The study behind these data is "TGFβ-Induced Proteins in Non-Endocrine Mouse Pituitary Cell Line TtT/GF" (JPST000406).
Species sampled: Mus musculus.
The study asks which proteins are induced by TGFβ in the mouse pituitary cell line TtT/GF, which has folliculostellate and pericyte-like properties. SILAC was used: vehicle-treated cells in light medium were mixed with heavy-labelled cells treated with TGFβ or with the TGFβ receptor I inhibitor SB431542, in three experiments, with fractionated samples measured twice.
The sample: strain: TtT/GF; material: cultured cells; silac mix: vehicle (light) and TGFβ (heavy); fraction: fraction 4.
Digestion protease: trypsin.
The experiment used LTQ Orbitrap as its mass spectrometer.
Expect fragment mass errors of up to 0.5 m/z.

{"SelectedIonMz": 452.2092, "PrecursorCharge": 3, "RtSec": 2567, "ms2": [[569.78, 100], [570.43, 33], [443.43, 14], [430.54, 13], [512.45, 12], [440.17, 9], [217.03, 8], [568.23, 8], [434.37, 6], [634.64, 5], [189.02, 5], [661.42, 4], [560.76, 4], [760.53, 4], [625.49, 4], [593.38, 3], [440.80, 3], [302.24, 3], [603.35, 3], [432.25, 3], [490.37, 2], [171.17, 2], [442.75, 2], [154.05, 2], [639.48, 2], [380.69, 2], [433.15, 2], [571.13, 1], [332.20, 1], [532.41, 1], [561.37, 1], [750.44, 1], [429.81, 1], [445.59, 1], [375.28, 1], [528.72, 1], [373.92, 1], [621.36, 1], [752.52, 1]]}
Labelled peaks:
- y4, 490.37
- y5, 603.35
- y5(2+), 302.24
- y7(2+), 432.25
- y8(2+), 512.45
- y9(2+), 569.78
- y10(2+), 634.64
- b2, 217.03
- y10-18(2+), 625.49
- a2, 189.02
Likeliest peptide: SEDC[Carbamidomethyl]FILDHGR[Label:13C(6)]
Match probability: 0.99
Modified residues: carbamidomethylation on C4 and a heavy SILAC label on R11 | Chemical formula: C50[13C]6H85N17O20S | Monoisotopic mass: 1353.6079 Da | Error: -1.6 ppm | Share of listed intensity explained: 53% | Protein match: Gelsolin (Gsn, P13020) | Position in protein: 326-336